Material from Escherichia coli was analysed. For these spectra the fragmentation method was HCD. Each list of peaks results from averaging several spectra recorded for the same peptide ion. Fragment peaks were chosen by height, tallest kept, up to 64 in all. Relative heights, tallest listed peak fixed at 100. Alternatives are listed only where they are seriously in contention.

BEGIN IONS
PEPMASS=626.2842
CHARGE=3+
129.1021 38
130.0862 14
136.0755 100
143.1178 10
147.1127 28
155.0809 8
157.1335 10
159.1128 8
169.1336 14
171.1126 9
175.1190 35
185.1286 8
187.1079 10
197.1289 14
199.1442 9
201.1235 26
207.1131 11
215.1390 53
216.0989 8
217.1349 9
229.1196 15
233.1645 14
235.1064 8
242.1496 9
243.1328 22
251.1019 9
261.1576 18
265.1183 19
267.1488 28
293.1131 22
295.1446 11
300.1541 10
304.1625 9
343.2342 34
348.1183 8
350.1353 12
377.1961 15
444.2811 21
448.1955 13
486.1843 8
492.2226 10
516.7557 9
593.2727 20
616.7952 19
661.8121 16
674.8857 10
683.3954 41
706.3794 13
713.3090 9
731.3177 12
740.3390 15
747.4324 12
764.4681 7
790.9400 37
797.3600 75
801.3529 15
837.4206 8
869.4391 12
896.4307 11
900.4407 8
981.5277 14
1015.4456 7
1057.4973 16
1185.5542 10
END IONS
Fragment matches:
175.1190	y(1) +R
377.1961	y(3) +MA
492.2226	y(4) +D
593.2727	y(5) +T
740.3390	y(6) +F
797.3600	y(7) +G
896.4307	y(8) +V
731.3177	b(7)
486.1843	b(5)-17
713.3090	b(7)-18
304.1625	int VGF
348.1183	int TDM
136.0755	imm Y
Peptide candidates:
  QASDTIDYSVGFTDMAR - very high
Elemental formula: C79H121N21O30S
Matched intensity: 29%
Bonds covered: 8 of 16
Source protein: Thymidine phosphorylase (deoA, P07650)
Protein positions: 372-388
Order not fixed by the main ion series: Q1-D7, Y8-S9, M15-A16